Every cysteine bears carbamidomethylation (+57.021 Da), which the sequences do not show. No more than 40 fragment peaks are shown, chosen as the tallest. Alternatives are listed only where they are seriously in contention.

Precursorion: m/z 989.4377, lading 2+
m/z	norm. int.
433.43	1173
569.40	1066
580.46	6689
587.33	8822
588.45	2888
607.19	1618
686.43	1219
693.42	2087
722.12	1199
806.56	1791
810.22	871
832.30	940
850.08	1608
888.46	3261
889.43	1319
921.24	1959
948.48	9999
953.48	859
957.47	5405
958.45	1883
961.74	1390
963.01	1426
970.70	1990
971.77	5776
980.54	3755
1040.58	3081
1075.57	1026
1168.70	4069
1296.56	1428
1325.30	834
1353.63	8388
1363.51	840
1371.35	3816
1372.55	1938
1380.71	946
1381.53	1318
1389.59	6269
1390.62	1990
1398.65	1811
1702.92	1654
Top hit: QM[Oxidation]SFDGGAGASM[Oxidation]IIFEER 99%
Mods: oxidation on M2 and oxidation on M12 | Monoisotopic mass: 1976.8608 Da | Mass error: +0.0 ppm | Intensity explained: 39% | Backbone bonds with an ion: 10 of 17 | Protein: Crh-like protein (HYQ45_018000, A0A8I3AGQ5) | Location: 74-91 | Observed mass: 1976.861 Da | Residues whose order the peaks leave open: Q1-M2, S3-D5, G7-A8, G9-A10, E16-R18
Assignments:
1353.63,y13
580.46,y4
1168.70,y10
980.54,prec-H2O(2+)
1040.58,y8
693.42,y5
1398.65,b14
806.56,y6
1702.92,y16
607.19,b5-H2O
1296.56,y12
1381.53,b14-NH3
722.12,b7-NH3
433.43,y3
1380.71,b14-H2O
810.22,b8
953.48,y7

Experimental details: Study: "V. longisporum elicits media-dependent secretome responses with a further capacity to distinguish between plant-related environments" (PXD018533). The sample derives from Verticillium longisporum. The study compares the secreted proteins (exoproteome) of the vascular plant pathogen Verticillium longisporum grown in different media, including non-plant media, pectin-rich simulated xylem medium and xylem sap extracted from Brassica napus. Pre-grown mycelium was shifted into each medium for four days, and supernatant proteins were analysed by gel-based label-free LC-MS/MS. Sample conditions: strain: Vl43; material: culture supernatant (exoproteome); medium: simulated xylem medium; time: 4 days in test medium after 4 days pre-culture. The proteins were cleaved with trypsin. Mass spectrometer LTQ Orbitrap Velos, fragmentation CID. Fragment m/z values are accurate only to about 0.5.